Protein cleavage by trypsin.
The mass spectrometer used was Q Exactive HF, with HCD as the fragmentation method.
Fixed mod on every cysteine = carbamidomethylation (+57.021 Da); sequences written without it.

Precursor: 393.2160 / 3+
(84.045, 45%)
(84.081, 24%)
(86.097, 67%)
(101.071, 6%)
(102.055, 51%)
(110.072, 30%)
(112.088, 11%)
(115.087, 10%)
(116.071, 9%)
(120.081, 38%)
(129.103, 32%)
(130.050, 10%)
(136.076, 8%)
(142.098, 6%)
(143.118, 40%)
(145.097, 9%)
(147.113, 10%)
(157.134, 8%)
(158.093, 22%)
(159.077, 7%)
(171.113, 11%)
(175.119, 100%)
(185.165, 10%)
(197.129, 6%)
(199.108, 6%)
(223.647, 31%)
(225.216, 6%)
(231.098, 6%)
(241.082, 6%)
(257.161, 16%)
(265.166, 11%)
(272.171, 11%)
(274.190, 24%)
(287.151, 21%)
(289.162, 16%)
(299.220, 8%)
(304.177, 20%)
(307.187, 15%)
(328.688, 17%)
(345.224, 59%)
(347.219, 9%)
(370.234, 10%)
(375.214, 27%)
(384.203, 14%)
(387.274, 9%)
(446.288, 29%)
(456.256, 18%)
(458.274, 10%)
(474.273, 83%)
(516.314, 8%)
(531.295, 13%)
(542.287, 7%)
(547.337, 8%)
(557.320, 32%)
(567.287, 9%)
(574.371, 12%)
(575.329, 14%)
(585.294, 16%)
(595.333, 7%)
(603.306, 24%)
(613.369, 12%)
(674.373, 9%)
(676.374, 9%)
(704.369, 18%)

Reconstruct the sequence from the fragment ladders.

For the precursor at m/z 393.2160 in charge state 3+, the neutral mass is 1176.626 Da.

y series (read from the C-terminus; start 19.018, water plus a proton):
y1 175.119: +156.101 = R
y2 274.190: +99.071 = V
y3 345.224: +71.034 = A
y4 474.273: +129.049 = E
y5 603.306: +129.033 = E
Whole peptide (MH+) minus the last y ion: 574.33 = a gap of unknown composition

b series, reading in from the N-terminus, initial value a proton (1.007):
b2 304.177: +303.170 = tentatively F + R, order unknown
b3 375.214: +71.037 = A
b5 575.329: +200.115 = tentatively L/I + S, or T + V, order unknown
b6 704.369: +129.040 = E

The steps fix [303.170 Da]A[200.115 Da]EEAVR, where a mass stands for residues that they leave open.

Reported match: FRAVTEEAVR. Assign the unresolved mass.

303.170 Da is FR, whose residues add up to 303.170.
200.115 Da is VT, whose residues add up to 200.116.
Whole peptide: calculated 1176.625 Da, measured 1176.626.

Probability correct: 0.99
Fragment matches: 84.045 Imm-E-H2O | 102.055 Imm-E | 112.088 Imm-R-NH3 | 120.081 Imm-F | 143.118 int(AV-CO) | 158.093 y1-NH3 | 171.113 int(AV) | 175.119 y1 | 231.098 int(TE) | 257.161 y2-NH3 | 274.190 y2 | 287.151 b2-NH3 | 304.177 b2 | 345.224 y3 | 347.219 a3 | 375.214 b3 | 456.256 y4-H2O | 474.273 y4 | 547.337 a5 | 557.320 b5-H2O | 575.329 b5 | 585.294 y5-H2O | 603.306 y5 | 676.374 a6 | 704.369 b6